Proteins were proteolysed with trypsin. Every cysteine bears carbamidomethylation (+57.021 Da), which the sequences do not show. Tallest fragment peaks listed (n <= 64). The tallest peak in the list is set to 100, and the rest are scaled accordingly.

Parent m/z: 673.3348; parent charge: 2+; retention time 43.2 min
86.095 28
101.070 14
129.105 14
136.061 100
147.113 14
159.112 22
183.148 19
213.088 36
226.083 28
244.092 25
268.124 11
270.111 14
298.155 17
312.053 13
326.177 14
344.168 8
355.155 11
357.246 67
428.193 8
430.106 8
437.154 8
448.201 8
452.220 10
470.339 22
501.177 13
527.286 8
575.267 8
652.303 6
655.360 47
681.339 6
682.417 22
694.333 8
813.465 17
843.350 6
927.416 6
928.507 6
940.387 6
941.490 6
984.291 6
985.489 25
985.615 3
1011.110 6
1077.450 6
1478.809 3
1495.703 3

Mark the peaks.
147.113 y1 +K, 357.246 y3 +PL, 470.339 y4 +L, 682.417 y6 +PD, 813.465 y7 +M, 928.507 y8 +D, 985.489 y9 +G, 129.105 y1-H2O, 244.092 b3-H2O, 326.177 internal PDL, 86.095 L/I immonium

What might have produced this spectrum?
SSSVGDMPDLPLK
Chance of being right: 99%